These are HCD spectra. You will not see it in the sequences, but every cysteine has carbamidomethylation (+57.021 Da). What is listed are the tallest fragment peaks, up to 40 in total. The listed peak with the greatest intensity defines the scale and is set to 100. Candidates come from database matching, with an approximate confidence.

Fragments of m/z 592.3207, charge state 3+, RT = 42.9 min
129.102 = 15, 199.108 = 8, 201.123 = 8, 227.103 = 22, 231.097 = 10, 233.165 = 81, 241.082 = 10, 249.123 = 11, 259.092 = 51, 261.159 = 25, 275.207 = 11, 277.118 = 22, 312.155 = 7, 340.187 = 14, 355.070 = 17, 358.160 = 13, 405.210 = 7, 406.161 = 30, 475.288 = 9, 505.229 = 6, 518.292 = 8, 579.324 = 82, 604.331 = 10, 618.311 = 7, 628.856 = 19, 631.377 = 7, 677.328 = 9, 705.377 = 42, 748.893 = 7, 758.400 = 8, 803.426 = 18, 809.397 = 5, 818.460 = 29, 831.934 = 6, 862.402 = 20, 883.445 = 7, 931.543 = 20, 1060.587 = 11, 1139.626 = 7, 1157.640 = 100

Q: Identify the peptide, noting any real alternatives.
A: {"LFEEVPELLTEAEKK": "very high"}

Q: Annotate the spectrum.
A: 1157.640 [y(10)] | 579.324 [y(10)++] | 233.165 [a(2)] | 259.092 [internal-EE] | 705.377 [y(6)] | 406.161 [internal-FEE] | 818.460 [y(7)] | 261.159 [b(2)] | 277.118 [internal-FE] | 227.103 [internal-PE] | 931.543 [y(8)] | 628.856 [y(11)++] | 129.102 [y(1)-H2O] | 340.187 [internal-PEL] | 358.160 [internal-EEV] | 275.207 [y(2)] | 249.123 [internal-FE-CO] | 1060.587 [y(9)] | 231.097 [internal-TE] | 241.082 [internal-EE-H2O] | 604.331 [y(5)] | 475.288 [y(4)] | 199.108 [internal-PE-CO] | 748.893 [y(13)-H2O++] | 618.311 [b(5)] | 1139.626 [y(10)-H2O] | 505.229 [internal-FEEV]

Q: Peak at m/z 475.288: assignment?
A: The identity of the m/z 475.288 peak is y(4): the last 4 residues (AEKK), charge 1+.